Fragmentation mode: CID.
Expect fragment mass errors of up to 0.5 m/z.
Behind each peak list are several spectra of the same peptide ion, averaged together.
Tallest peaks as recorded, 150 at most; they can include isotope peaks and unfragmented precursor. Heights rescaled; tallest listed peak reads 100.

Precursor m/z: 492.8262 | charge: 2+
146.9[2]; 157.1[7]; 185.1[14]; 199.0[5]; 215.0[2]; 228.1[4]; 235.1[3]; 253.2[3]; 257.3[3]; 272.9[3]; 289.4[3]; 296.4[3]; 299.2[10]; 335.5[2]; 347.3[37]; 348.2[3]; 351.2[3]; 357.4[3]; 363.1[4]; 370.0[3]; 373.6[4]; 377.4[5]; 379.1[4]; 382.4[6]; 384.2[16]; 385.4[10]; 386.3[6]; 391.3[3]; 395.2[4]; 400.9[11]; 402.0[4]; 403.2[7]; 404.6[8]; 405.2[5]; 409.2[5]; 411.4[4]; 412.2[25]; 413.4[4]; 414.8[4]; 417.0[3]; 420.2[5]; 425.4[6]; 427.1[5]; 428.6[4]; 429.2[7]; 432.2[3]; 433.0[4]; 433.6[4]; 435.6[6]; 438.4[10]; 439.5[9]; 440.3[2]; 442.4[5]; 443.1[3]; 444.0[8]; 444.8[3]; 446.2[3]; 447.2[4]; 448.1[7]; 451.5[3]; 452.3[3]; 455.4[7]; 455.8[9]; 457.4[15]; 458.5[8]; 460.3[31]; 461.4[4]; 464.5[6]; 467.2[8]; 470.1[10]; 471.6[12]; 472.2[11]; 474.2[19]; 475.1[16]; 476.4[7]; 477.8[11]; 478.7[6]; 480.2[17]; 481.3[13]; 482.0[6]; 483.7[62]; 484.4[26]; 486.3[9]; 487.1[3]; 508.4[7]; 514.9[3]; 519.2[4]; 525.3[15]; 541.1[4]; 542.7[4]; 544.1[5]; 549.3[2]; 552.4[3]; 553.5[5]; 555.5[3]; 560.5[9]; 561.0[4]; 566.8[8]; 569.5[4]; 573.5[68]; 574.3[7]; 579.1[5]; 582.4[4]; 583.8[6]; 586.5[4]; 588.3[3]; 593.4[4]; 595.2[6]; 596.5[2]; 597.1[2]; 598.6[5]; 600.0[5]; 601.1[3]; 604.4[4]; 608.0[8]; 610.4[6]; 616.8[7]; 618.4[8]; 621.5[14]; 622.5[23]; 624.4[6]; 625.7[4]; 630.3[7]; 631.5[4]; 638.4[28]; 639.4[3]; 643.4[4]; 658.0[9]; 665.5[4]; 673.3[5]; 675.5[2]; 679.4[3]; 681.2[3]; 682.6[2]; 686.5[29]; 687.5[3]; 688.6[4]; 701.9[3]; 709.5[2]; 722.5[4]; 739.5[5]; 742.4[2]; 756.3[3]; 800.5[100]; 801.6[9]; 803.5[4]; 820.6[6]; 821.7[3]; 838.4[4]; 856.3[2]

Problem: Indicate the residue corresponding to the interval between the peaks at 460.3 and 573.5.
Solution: The gap equals 113.2 and corresponds to leucine or isoleucine (L/I), which has a residue mass of 113.1.

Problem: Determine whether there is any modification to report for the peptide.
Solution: No modification to report.

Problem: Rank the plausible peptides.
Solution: ALNIILTVK
Conf.: firm, 99%
Alternative assignments: none in contention

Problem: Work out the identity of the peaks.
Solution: 347.3 (y3), 460.3 (y4), 573.5 (y5), 686.5 (y6), 800.5 (y7), 400.9 (y7²⁺), 457.4 (y8²⁺), 185.1 (b2), 299.2 (b3), 412.2 (b4), 525.3 (b5), 638.4 (b6), 739.5 (b7), 395.2 (b4-NH3), 157.1 (a2), 384.2 (a4), 483.7 (prec-H2O²⁺), 413.4 (b4 M+1), 461.4 (y4 M+1), 639.4 (b6 M+1), 687.5 (y6 M+1), 801.6 (y7 M+1)